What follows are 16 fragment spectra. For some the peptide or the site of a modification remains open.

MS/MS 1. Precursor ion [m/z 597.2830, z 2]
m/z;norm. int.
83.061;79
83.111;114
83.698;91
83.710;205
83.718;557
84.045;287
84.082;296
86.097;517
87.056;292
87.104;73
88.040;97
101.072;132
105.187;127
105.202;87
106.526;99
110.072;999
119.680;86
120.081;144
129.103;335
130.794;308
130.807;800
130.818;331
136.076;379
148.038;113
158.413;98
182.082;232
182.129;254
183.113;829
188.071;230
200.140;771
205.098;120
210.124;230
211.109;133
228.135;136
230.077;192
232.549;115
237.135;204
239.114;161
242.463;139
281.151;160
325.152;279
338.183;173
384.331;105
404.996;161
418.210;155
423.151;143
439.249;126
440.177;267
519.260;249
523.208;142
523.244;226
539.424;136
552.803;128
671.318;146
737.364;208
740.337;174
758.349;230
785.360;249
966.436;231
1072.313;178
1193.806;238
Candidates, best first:
* QVNDAFTHVY (prob. 98%)
Modifications: none; Elemental formula: C54H76N14O17; Precursor error: +0.1 ppm; Explained intensity: 40%; Residues whose order the peaks leave open: Q1-V2, N3-D4, A5-F6
Matched peaks: [(84.045, "immonium Q-17"), (87.056, "immonium N"), (88.040, "immonium D"), (101.072, "a1"), (110.072, "immonium H"), (120.081, "immonium F"), (136.076, "immonium Y"), (182.082, "y1"), (200.140, "a2"), (210.124, "b2-18"), (211.109, "b2-17"), (228.135, "b2"), (281.151, "y2"), (325.152, "b3-17"), (338.183, "internal THV"), (418.210, "y3"), (440.177, "b4-17"), (519.260, "y4"), (737.364, "y6"), (758.349, "b7-18"), (966.436, "y8")]

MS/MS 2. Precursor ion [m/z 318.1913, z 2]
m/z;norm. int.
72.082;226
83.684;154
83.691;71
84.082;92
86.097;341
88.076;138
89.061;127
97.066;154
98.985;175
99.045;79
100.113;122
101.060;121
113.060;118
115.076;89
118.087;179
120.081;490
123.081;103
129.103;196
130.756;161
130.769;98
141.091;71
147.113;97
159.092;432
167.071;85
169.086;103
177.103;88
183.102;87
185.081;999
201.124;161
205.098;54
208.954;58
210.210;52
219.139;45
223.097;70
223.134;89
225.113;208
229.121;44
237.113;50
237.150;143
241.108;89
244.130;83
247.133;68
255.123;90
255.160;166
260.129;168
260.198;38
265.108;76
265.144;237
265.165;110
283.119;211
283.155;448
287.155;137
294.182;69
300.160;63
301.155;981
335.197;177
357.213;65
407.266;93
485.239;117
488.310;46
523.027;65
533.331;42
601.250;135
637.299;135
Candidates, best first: none found

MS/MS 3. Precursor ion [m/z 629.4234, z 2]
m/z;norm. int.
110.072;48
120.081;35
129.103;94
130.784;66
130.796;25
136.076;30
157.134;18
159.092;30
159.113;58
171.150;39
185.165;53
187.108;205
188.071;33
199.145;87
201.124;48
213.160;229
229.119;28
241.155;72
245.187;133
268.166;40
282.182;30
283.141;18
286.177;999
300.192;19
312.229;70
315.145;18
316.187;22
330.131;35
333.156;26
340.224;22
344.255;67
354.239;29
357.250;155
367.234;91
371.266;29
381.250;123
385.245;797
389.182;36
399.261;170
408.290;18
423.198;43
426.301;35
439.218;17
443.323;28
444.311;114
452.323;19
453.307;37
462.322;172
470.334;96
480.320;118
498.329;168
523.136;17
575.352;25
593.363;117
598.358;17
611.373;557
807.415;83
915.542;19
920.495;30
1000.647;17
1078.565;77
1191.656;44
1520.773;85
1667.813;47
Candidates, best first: unassigned

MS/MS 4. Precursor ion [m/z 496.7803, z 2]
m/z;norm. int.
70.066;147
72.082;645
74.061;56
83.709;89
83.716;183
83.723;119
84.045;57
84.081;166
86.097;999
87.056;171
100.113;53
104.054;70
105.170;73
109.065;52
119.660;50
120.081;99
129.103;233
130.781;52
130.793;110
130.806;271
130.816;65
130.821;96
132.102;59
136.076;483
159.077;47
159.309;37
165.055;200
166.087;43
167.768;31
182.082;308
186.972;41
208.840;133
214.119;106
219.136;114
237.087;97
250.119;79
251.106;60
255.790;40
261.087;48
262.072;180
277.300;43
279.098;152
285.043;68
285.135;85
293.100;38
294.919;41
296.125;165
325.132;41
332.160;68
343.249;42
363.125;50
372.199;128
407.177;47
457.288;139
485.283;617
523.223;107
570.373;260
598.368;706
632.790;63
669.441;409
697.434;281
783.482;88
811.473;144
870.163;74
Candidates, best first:
* RTNLIVNY (prob. 90%)
Modifications: none; Elemental formula: C44H73N13O13; Precursor error: +1.0 ppm; Explained intensity: 60%; Residues whose order the peaks leave open: R1-N3
Matched peaks: [(72.082, "immonium V"), (74.061, "immonium T"), (86.097, "immonium L/I"), (87.056, "immonium N"), (136.076, "immonium Y"), (182.082, "y1"), (214.119, "internal VN"), (279.098, "y2-17"), (296.125, "y2"), (372.199, "b3"), (457.288, "a4"), (485.283, "b4"), (570.373, "a5"), (598.368, "b5"), (669.441, "a6"), (697.434, "b6"), (783.482, "a7"), (811.473, "b7")]

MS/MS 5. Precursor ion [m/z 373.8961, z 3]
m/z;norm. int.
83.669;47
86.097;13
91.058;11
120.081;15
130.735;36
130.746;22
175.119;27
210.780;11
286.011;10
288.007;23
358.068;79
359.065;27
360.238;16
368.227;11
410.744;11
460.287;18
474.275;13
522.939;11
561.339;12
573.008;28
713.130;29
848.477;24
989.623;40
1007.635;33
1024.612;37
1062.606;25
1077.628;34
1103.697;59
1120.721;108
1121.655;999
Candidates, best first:
* RRFSIATLR (prob. 40%)
Matched peaks: [(86.097, "immonium L/I"), (120.081, "immonium F"), (175.119, "y1"), (368.227, "parent-17(3+)"), (460.287, "b3")]

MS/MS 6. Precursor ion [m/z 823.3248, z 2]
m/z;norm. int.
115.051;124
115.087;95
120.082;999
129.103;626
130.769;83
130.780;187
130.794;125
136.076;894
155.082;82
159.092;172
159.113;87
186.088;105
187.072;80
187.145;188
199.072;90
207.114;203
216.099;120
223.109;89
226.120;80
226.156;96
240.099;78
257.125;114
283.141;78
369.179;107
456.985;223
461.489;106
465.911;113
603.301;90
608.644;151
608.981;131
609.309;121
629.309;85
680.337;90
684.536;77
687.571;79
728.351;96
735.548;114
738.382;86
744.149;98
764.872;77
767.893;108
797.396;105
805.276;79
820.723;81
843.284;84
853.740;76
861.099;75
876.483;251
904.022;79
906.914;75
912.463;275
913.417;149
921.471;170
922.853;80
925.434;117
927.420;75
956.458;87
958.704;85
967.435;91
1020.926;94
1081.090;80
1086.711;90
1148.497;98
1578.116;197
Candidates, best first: no confident match

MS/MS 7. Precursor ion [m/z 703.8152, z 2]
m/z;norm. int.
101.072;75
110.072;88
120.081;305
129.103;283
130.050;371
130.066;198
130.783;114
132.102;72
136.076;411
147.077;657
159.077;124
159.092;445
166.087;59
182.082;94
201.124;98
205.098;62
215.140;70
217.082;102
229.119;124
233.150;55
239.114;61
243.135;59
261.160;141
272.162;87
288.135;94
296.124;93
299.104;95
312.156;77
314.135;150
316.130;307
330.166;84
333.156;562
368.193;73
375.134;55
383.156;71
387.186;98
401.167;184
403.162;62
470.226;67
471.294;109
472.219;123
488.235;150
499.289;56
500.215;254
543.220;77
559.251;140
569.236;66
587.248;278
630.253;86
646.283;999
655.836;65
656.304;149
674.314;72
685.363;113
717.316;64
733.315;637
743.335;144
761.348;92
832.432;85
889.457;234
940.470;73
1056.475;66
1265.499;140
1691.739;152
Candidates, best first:
* SAIDTWSPSEWQ (prob. 99%)
Modifications: none; Elemental formula: C63H87N15O22; Precursor error: +0.6 ppm; Explained intensity: 61%; Residues whose order the peaks leave open: S1-A2, P8-E10
Matched peaks: [(101.072, "immonium Q"), (130.050, "y1-17"), (147.077, "y1"), (159.077, "b2"), (159.092, "immonium W"), (201.124, "internal ID-28"), (217.082, "internal DT"), (229.119, "internal ID"), (272.162, "b3"), (288.135, "internal TW"), (296.124, "internal PSE-18"), (312.156, "internal IDT-18"), (314.135, "internal PSE"), (316.130, "y2-17"), (330.166, "internal IDT"), (333.156, "y2"), (387.186, "b4"), (401.167, "internal SPSE"), (403.162, "internal DTW"), (470.226, "b5-18"), (472.219, "internal TWSP"), (488.235, "b5"), (500.215, "internal PSEW"), (646.283, "y5"), (656.304, "b6-18"), (674.314, "b6"), (733.315, "y6"), (743.335, "b7-18"), (761.348, "b7")]

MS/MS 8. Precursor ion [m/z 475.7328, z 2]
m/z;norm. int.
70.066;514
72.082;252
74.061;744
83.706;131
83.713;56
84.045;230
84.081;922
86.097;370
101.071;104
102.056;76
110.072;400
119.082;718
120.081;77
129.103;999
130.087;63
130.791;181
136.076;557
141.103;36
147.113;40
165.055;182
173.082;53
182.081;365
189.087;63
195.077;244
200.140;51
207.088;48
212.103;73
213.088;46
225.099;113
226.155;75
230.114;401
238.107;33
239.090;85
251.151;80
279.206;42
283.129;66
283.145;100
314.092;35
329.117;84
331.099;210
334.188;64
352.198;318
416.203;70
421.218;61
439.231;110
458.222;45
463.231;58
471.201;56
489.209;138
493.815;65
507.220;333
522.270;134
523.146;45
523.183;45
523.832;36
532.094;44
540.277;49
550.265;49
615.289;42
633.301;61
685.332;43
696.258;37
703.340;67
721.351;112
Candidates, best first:
* TQTIHSTY (prob. 75%)
Matched peaks: [(74.061, "a1"), (84.045, "immonium Q-17"), (86.097, "immonium L/I"), (101.071, "immonium Q"), (110.072, "immonium H"), (136.076, "immonium Y"), (182.081, "y1"), (212.103, "b2-18"), (213.088, "b2-17"), (230.114, "b2"), (283.129, "y2"), (334.188, "internal TIH-18"), (352.198, "internal TIH"), (416.203, "y7-18(2+)"), (439.231, "internal TIHS"), (489.209, "y4-18"), (507.220, "y4"), (703.340, "y6-18"), (721.351, "y6")]

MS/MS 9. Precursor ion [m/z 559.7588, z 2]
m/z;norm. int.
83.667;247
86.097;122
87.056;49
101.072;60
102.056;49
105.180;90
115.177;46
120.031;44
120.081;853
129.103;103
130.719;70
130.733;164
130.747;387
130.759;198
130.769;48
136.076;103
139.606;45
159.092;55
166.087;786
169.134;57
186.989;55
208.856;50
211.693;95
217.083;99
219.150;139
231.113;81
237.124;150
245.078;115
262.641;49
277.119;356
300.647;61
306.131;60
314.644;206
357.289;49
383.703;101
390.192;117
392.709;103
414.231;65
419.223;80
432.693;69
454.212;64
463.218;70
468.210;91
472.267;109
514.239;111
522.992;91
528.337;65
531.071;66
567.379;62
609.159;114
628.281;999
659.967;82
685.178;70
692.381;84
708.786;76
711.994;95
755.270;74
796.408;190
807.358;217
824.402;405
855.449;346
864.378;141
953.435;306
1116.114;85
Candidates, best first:
* SEKQDVHEF (prob. 30%)
Matched peaks: [(101.072, "immonium Q"), (102.056, "immonium E"), (120.081, "immonium F"), (166.087, "y1"), (217.083, "b2"), (237.124, "b4(2+)"), (277.119, "y2-18"), (314.644, "y5-18(2+)"), (468.210, "b8-18(2+)"), (628.281, "y5-18"), (807.358, "b7-17"), (824.402, "b7"), (953.435, "b8")]

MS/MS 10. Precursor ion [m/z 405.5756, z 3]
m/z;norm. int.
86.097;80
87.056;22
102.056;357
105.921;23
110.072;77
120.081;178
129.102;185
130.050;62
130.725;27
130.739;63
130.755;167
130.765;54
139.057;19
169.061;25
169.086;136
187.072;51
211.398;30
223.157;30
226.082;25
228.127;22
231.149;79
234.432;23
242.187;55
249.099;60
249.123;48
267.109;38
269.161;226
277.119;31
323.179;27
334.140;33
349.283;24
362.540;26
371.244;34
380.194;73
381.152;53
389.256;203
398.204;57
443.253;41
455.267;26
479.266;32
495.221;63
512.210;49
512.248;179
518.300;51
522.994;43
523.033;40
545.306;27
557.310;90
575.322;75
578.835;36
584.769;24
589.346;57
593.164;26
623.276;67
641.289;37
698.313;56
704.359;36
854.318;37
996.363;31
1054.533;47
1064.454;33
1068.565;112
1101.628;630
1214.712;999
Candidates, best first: not identified

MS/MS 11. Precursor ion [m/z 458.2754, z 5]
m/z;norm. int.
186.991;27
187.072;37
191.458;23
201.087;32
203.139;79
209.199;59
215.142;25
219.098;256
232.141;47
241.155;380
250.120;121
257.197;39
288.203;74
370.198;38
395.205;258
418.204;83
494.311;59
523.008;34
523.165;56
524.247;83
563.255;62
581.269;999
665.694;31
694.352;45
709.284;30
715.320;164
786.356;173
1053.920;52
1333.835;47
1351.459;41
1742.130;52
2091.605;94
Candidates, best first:
* KKKKRKDLNRGQIIGEGRY (prob. 90%)
Modifications: none; Elemental formula: C99H175N35O27; Precursor error: +0.4 ppm; Explained intensity: 44%; Residues whose order the peaks leave open: K3-Q12, G17-Y19
Matched peaks: [(187.072, "internal GE"), (257.197, "b2"), (395.205, "y3"), (494.311, "b12(3+)"), (524.247, "y4"), (563.255, "y5-18"), (581.269, "y5"), (694.352, "y6")]

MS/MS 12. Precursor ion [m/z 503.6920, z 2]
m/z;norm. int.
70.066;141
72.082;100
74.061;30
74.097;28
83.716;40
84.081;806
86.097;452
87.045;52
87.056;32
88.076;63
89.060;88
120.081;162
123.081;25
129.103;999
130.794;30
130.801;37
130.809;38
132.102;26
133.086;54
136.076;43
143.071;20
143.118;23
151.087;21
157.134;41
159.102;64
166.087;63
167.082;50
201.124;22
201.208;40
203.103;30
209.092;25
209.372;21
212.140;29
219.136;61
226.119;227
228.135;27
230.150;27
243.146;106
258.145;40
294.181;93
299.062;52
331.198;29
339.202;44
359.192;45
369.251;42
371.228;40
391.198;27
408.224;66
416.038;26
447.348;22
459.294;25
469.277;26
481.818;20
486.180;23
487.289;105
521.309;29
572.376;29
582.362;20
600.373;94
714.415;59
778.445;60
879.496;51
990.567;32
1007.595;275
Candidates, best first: no reliable match

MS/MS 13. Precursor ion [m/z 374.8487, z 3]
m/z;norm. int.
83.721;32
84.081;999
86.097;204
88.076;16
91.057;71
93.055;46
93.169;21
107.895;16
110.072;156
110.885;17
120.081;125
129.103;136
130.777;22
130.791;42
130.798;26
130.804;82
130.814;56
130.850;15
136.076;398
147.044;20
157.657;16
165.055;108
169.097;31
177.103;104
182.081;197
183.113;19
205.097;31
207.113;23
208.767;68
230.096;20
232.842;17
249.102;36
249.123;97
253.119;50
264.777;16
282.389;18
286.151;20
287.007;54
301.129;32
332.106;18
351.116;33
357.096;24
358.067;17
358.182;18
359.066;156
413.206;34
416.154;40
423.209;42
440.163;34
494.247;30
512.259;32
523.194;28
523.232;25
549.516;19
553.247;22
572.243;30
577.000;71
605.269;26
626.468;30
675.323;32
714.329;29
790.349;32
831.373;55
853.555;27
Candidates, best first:
* KGFDERHAY (prob. 85%)
Modifications: none; Elemental formula: C50H71N15O15; Precursor error: -1.0 ppm; Explained intensity: 48%; Residues whose order the peaks leave open: K1-F3, E5-H7
Matched peaks: [(84.081, "immonium K-17"), (110.072, "immonium H"), (120.081, "immonium F"), (136.076, "immonium Y"), (169.097, "b2-17"), (182.081, "y1"), (253.119, "y2"), (358.182, "b6-18(2+)"), (423.209, "internal ERH"), (494.247, "internal ERHA"), (675.323, "y5"), (790.349, "y6")]

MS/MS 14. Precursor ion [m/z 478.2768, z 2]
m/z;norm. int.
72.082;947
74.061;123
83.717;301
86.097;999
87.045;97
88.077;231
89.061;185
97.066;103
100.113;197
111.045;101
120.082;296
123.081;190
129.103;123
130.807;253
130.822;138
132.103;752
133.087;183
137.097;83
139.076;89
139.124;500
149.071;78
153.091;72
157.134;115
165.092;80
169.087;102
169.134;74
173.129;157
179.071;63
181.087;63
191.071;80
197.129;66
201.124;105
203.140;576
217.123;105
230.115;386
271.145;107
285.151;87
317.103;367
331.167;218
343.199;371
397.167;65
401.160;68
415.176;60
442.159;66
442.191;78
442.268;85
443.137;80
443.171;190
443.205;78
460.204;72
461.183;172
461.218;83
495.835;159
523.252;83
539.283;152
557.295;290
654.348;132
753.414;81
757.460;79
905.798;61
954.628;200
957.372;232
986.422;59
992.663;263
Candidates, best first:
* TQLVDPVAL (prob. 98%)
Modifications: none; Elemental formula: C43H74N10O14; Precursor error: +0.5 ppm; Explained intensity: 42%; Residues whose order the peaks leave open: T1-Q2
Matched peaks: [(72.082, "immonium V"), (74.061, "a1"), (86.097, "immonium L/I"), (132.103, "y1"), (169.134, "internal PV-28"), (197.129, "internal PV"), (203.140, "y2"), (230.115, "b2"), (343.199, "b3"), (442.268, "b4"), (539.283, "b5-18"), (557.295, "b5"), (654.348, "b6"), (753.414, "b7")]

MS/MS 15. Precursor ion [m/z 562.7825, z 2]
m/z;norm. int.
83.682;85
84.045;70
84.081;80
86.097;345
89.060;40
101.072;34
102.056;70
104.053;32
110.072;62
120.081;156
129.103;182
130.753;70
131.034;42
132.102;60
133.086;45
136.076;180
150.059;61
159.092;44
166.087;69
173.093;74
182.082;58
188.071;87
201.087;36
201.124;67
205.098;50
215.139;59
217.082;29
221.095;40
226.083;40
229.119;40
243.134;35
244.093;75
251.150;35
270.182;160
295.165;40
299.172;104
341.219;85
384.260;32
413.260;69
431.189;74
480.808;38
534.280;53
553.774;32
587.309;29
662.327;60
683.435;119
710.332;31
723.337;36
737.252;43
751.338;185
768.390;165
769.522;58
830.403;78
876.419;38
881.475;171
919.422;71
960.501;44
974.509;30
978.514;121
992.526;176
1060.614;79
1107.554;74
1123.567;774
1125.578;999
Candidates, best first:
* NEISRTEYL (prob. 65%)
Matched peaks: [(84.045, "immonium E-18"), (86.097, "immonium L/I"), (102.056, "immonium E"), (132.102, "y1"), (136.076, "immonium Y"), (226.083, "b2-18"), (244.093, "b2"), (295.165, "y2"), (553.774, "parent-18(2+)"), (768.390, "y6"), (830.403, "b7"), (881.475, "y7")]

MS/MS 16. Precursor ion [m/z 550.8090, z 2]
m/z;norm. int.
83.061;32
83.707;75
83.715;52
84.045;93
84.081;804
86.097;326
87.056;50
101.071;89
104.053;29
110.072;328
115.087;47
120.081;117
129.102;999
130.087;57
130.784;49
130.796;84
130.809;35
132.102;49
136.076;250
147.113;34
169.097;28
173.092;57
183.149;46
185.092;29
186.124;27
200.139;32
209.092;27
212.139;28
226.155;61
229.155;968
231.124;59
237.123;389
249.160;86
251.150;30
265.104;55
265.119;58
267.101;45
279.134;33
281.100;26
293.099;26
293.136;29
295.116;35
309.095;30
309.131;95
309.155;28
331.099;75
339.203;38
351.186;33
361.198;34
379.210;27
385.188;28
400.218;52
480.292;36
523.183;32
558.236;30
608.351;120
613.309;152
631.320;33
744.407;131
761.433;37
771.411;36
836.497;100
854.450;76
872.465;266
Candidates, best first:
* TYTKHIQPI (prob. 85%)
Modifications: none; Elemental formula: C51H81N13O14; Precursor error: +0.8 ppm; Explained intensity: 58%; Residues whose order the peaks leave open: T1-Y2, T3-H5
Matched peaks: [(84.045, "immonium Q-17"), (84.081, "immonium K-17"), (86.097, "immonium L/I"), (101.071, "immonium Q"), (110.072, "immonium H"), (132.102, "y1"), (136.076, "immonium Y"), (229.155, "y2"), (237.123, "a2"), (251.150, "internal HI"), (265.119, "b2"), (339.203, "y3-18"), (379.210, "internal HIQ"), (480.292, "internal TKHI"), (613.309, "b5-18"), (631.320, "b5"), (744.407, "b6"), (836.497, "y7"), (854.450, "b7-18"), (872.465, "b7")]

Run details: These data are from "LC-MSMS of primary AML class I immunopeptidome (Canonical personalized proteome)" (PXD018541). The sample is from Homo sapiens. Data were acquired on peptides that had not been treated with a protease. The peptides were measured on Q Exactive HF.